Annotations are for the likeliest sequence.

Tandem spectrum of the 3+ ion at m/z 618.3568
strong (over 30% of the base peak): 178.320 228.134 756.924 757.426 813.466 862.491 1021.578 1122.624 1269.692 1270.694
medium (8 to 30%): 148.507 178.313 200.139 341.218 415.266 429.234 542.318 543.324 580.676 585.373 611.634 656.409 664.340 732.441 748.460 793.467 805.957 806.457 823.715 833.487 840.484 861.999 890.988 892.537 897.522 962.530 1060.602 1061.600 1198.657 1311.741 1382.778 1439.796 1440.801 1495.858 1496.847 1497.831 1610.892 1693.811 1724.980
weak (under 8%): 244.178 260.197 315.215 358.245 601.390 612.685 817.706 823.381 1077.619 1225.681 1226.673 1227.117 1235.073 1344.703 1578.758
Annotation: 260.197 (y2 +LK), 601.390 (y5 +LLD), 748.460 (y6 +F), 1077.619 (y9 +VET), 756.924 (y13++), 813.466 (y14++ +L), 244.178 (z2 +LK), 585.373 (z5 +LLD), 732.441 (z6 +F), 833.487 (z7 +T), 962.530 (z8 +E), 1061.600 (z9 +V), 1198.657 (z10 +H), 1311.741 (z11 +L), 1439.796 (z12 +Q), 861.999 (z15++ +LLG), 228.134 (b2 +NL), 341.218 (b3 +L), 358.245 (c3 +NLL), 415.266 (c4 +G), 543.324 (c5 +Q), 656.409 (c6 +L), 793.467 (c7 +H), 892.537 (c8 +V), 1021.578 (c9 +E), 1122.624 (c10 +T), 1269.692 (c11 +F), 1382.778 (c12 +L), 1495.858 (c13 +L), 1610.892 (c14 +D), 862.491 (c15++ +L), 1440.801 (z12+H), 1497.831 (z13+H), 542.318 (c5-H), 200.139 (a2), 612.685 (parent-NH3+++), 757.426 (y13++ isotope), 1270.694 (c11 isotope)
Hits: {"NLLGQLHVETFLLDLK": "99%"}
Mods: none; Molecular formula: C86H141N21O24; Theoretical neutral mass: 1852.0458 Da; Precursor neutral mass: 1852.049 Da

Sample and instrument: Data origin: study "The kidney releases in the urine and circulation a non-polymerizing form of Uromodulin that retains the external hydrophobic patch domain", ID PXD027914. Experimental condition: organism: Homo sapiens; method: Orbitrap Fusion Lumos, trypsin digest, EThcD. Cleavage enzyme: trypsin. Fragmentation | EThcD.